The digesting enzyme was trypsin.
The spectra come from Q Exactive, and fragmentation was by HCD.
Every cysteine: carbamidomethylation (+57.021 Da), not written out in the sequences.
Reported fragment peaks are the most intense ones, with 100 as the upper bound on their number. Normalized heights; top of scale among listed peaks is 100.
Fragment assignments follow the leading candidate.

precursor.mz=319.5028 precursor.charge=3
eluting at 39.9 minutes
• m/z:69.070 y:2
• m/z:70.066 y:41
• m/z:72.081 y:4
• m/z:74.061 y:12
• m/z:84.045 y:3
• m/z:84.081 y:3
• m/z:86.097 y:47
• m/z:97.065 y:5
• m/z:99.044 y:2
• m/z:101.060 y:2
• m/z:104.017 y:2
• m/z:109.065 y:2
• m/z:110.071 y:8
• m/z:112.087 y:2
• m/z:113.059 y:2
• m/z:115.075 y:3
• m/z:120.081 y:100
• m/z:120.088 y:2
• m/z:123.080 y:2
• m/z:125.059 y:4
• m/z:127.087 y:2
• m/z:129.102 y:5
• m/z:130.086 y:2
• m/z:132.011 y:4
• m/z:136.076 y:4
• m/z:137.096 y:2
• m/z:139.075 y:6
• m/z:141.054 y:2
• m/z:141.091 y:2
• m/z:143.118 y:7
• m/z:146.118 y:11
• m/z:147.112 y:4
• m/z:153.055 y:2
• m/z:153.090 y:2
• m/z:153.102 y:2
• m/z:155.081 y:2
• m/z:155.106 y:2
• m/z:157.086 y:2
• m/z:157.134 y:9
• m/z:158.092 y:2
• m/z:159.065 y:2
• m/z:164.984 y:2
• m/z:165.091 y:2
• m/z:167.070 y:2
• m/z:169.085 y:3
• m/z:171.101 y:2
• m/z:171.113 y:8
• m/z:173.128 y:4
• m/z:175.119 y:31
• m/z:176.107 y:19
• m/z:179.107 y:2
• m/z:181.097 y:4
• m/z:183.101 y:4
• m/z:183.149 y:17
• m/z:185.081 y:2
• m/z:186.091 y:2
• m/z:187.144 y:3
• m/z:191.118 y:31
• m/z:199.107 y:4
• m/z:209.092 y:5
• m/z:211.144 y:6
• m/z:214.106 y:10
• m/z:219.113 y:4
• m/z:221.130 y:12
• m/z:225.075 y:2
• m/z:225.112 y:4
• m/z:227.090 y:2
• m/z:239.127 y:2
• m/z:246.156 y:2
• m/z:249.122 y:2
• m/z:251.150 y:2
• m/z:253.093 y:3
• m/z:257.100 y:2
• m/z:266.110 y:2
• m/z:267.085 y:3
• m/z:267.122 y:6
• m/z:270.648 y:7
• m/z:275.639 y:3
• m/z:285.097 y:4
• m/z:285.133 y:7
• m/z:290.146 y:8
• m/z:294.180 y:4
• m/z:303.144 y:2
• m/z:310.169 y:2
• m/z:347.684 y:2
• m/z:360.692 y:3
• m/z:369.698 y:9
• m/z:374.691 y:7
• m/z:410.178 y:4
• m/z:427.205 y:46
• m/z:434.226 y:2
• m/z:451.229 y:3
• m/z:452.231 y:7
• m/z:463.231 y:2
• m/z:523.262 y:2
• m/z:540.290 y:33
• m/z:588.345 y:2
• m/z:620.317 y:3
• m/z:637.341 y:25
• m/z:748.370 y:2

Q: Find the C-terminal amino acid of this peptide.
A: Arginine, written R.

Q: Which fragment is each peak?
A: 70.066 is imm P | 74.061 is imm T | 86.097 is imm L/I | 110.071 is imm H | 112.087 is imm R-NH3 | 120.081 is imm F | 158.092 is y1-NH3 | 171.113 is int(TP-CO) | 175.119 is y1 | 181.097 is int(TP-H2O) | 183.149 is int(PL-CO) | 191.118 is a2 | 199.107 is int(TP) | 211.144 is int(PL) | 214.106 is y3++ | 219.113 is b2 | 221.130 is int(FT-CO) | 249.122 is int(FT) | 251.150 is int(LH) | 253.093 is int(HD) | 270.648 is y4++ | 290.146 is y2 | 310.169 is y5-H2O++ | 360.692 is y6-H2O++ | 369.698 is y6++ | 410.178 is y3-NH3 | 427.205 is y3 | 434.226 is y7-H2O++ | 463.231 is int(PLHD) | 523.262 is y4-NH3 | 540.290 is y4 | 620.317 is y5-NH3 | 637.341 is y5

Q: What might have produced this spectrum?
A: AFTPLHDR
Confidence: almost certain
Other candidates: none

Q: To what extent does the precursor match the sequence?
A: The theoretical value, m/z 319.5031, yields a relative error of -1.0 ppm.

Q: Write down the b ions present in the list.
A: b2.